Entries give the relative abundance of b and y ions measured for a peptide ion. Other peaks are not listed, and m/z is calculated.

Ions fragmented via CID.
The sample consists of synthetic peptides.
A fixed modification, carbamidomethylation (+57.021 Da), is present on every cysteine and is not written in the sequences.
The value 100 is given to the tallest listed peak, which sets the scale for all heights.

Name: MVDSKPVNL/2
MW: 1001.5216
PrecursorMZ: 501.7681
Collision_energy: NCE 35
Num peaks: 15
231.116 28 b2
246.145 2 y2
329.200 1 y6++
345.213 1 y3
346.143 5 b3
433.175 2 b4
436.221 19 b8++
436.248 19 y8++
442.266 10 y4
561.270 5 b5
657.393 11 y6
757.391 7 b7
772.420 100 y7
871.434 9 b8
871.488 9 y8

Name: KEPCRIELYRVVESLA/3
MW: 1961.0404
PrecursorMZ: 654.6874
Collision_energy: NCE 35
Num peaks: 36
203.139 1 y2
258.118 1 b4++
258.145 1 b2
290.171 1 y3
336.168 1 b5++
355.198 1 b3
387.229 1 y7++
392.710 1 b6++
419.214 1 y4
457.232 1 b7++
513.774 1 b8++
515.228 1 b4
518.282 1 y5
525.303 1 y9++
595.305 2 b9++
617.350 2 y6
646.366 1 y11++
671.329 1 b5
673.356 1 b10++
722.890 1 b11++
724.417 1 y12++
772.424 6 b12++
773.452 2 y7
784.413 1 b6
804.432 1 y13++
836.946 7 b13++
852.959 100 y14++
880.462 23 b14++
913.456 1 b7
917.480 16 y15++
937.004 23 b15++
1026.540 1 b8
1049.599 1 y9
1178.642 1 y10
1189.603 1 b9
1291.726 1 y11

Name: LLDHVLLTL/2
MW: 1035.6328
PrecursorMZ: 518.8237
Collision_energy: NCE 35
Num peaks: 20
227.175 3 b2
233.150 52 y2
240.134 1 b4++
342.202 1 b3
346.211 15 b6++
346.234 15 y3
348.226 1 y6++
402.753 2 b7++
453.276 68 b8++
459.318 4 y4
462.282 1 y8++
479.261 2 b4
558.386 1 y5
578.330 7 b5
691.414 36 b6
695.445 1 y6
804.498 100 b7
810.472 7 y7
905.545 51 b8
923.556 2 y8

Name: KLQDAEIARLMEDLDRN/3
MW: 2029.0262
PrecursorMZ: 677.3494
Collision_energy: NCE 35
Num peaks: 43
242.186 4 b2
243.140 2 b4++
259.140 1 y4++
289.162 10 y2
343.179 1 b6++
370.245 3 b3
381.175 1 y6++
404.189 2 y3
435.240 1 b8++
485.272 13 b4
503.237 1 y8++
513.291 6 b9++
517.273 26 y4
556.309 3 b5
569.833 5 b10++
581.288 4 y9++
616.806 8 y10++
632.300 10 y5
635.353 7 b11++
673.348 1 y11++
685.352 3 b6
699.874 7 b12++
737.870 13 y12++
757.388 35 b13++
761.342 5 y6
773.388 57 y13++
798.436 3 b7
813.930 4 b14++
830.902 50 y14++
869.473 2 b8
871.443 24 b15++
892.383 4 y7
894.931 87 y15++
949.494 2 b16++
951.473 100 y16++
1005.467 4 y8
1025.574 1 b9
1138.658 1 b10
1161.568 1 y9
1232.605 1 y10
1269.698 1 b11
1398.741 1 b12
1513.768 1 b13

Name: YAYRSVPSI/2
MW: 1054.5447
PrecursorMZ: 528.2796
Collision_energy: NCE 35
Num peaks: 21
219.134 4 y2
235.108 3 b2
277.640 1 b4++
316.187 67 y3
321.156 1 b5++
370.690 1 b6++
398.171 1 b3
411.229 1 y7++
415.255 2 y4
419.216 15 b7++
446.748 1 y8++
462.732 15 b8++
502.287 1 y5
554.272 2 b4
641.304 2 b5
658.388 1 y6
740.373 100 b6
821.452 9 y7
837.425 1 b7
892.489 1 y8
924.457 6 b8

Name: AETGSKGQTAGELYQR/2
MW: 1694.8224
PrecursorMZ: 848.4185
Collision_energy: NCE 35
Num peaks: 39
302.135 1 b3
303.178 3 y2
359.156 1 b4
380.185 1 b8++
430.709 1 b9++
446.188 4 b5
466.228 10 b10++
466.241 10 y3
469.241 1 y8++
533.270 1 y9++
559.260 4 b12++
574.283 6 b6
579.325 23 y4
625.828 19 y11++
631.305 6 b7
669.344 10 y12++
697.333 1 b14++
697.855 17 y13++
708.367 5 y5
759.363 10 b8
761.363 1 b15++
765.389 31 y6
812.900 6 y15++
836.426 21 y7
860.411 2 b9
931.448 7 b10
937.474 35 y8
988.469 2 b11
1065.532 15 y9
1117.512 8 b12
1122.554 100 y10
1230.596 7 b13
1250.649 10 y11
1337.681 3 y12
1393.659 3 b14
1394.702 5 y13
1495.750 2 y14
1521.718 4 b15
1624.792 1 y15

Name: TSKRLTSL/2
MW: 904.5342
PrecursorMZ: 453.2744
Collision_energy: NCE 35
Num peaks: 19
132.102 5 y1
189.087 28 b2
219.134 42 y2
237.145 1 b4++
293.687 3 b5++
317.182 3 b3
320.182 11 y3
344.211 22 b6++
359.235 100 y6++
387.727 65 b7++
402.751 59 y7++
433.266 3 y4
473.283 17 b4
586.367 47 b5
589.367 50 y5
687.415 59 b6
717.462 69 y6
774.447 6 b7
804.494 9 y7

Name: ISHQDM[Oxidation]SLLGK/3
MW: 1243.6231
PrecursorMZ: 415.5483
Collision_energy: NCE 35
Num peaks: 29
147.113 3 y1
159.113 1 y3++
169.595 1 b3++
201.123 4 b2
204.134 9 y2
215.655 1 y4++
259.171 2 y5++
291.138 9 b5++
317.218 38 y3
332.689 27 y6++
338.182 6 b3
364.655 16 b6++
390.202 8 y7++
408.171 7 b7++
430.302 16 y4
454.231 4 y8++
464.713 11 b8++
466.241 3 b4
517.334 40 y5
521.255 3 b9++
522.761 18 y9++
566.277 100 y10++
581.268 5 b5
664.370 7 y6
728.303 3 b6
779.397 1 y7
815.335 5 b7
907.455 2 y8
928.419 3 b8

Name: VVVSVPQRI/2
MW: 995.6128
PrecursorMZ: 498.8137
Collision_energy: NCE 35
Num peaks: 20
199.144 13 b2
257.161 1 y4++
288.203 1 y2
298.213 7 b3
306.695 1 y5++
350.211 1 y6++
385.245 10 b4
399.745 14 y7++
416.262 1 y3
433.266 19 b8++
449.279 1 y8++
484.313 35 b5
513.314 100 y4
581.366 1 b6
612.383 7 y5
699.415 20 y6
709.424 1 b7
798.483 26 y7
865.525 4 b8
897.552 1 y8